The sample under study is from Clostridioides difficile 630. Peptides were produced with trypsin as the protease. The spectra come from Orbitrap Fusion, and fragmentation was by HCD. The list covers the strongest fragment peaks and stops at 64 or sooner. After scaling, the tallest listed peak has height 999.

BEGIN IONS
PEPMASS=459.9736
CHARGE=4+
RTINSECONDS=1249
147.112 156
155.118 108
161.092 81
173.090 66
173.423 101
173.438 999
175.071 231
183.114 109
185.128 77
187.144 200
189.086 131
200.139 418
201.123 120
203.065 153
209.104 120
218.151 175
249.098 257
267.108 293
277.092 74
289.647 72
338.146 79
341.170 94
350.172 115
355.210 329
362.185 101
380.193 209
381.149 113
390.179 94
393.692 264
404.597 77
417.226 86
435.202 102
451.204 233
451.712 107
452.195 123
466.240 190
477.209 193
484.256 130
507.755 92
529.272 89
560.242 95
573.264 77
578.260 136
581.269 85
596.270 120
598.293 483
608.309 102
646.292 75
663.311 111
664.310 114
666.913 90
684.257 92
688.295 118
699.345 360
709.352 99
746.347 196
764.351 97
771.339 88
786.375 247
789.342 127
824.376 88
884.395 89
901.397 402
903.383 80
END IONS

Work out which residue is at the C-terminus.
Lysine, written K.

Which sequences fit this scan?
1. NIEHLDTIDSTNEHAK: very high, 99%

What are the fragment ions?
147.11 -> y1 | 161.09 -> internal ST-CO | 175.07 -> internal DS-CO | 189.09 -> internal ST | 200.14 -> a2 | 201.12 -> y2-NH3 | 203.07 -> internal DS | 209.10 -> internal HA | 218.15 -> y2 | 249.10 -> internal EH-H2O | 267.11 -> internal EH | 338.15 -> internal EHA | 341.17 -> y6-H2O++ | 350.17 -> y6++ | 355.21 -> y3 | 362.19 -> internal IEH-H2O | 380.19 -> internal IEH | 381.15 -> internal NEH | 393.69 -> y7++ | 451.20 -> y8++ | 466.24 -> y4-H2O | 477.21 -> b4-NH3 | 484.26 -> y4 | 507.76 -> y9++ | 581.27 -> y5-NH3 | 598.29 -> y5 | 663.31 -> y12-H2O++ | 699.35 -> y6 | 786.38 -> y7 | 901.40 -> y8

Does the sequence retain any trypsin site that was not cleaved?
There are none.

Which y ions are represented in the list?
y1, y2, y3, y4, y5, y6, y7, y8 and y9.

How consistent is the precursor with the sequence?
Since the calculated m/z is 459.9735, the error works out to +0.2 ppm.

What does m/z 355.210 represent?
m/z 355.210 represents y3, namely the last 3 residues (HAK), charge 1+.